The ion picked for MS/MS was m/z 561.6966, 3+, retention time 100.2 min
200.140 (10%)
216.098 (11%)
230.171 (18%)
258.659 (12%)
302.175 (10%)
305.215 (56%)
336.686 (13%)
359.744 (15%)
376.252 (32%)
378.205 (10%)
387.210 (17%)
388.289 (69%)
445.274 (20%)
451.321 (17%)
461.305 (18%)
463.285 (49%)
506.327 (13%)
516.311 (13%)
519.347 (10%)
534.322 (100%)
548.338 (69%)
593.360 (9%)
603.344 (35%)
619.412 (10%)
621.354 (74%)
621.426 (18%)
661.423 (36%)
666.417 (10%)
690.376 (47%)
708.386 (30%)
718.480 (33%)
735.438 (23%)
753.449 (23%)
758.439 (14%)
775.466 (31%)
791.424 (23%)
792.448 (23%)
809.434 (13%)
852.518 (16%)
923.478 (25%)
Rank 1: (+304.21)-TLFSVLPGLK(+304.21) (0.99)
Mods: a TMTpro tag on the N-terminus and a TMTpro tag on K10 | Elemental formula: C68[13C]14H137N13[15N]4O19 | Calculated mass: 1682.0628 Da | Precursor error: +3.1 ppm | Matched intensity: 21% | Backbone bonds with an ion: 7 of 9 | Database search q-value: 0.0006 | Protein: Inter alpha-trypsin inhibitor, heavy chain 4 (Itih4, A6X935) | Position in protein: 829-838 | Species: Mus musculus | Neutral mass: 1682.068 Da
Interpreted peaks: 451.321 (y1 +K(+304.21)) | 621.426 (y3 +GL) | 718.480 (y4 +P) | 359.744 (y4^2) | 519.347 (b2 +(+304.21)-TL) | 666.417 (b3 +F) | 753.449 (b4 +S) | 852.518 (b5 +V) | 735.438 (b4-H2O) | 305.215 (whole tag)

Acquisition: The sample was sourced from Mus musculus. Recorded for this sample: material: heart. Enzymatic digestion was performed using trypsin. Fragmentation by HCD; spectra measured on Orbitrap Fusion Lumos.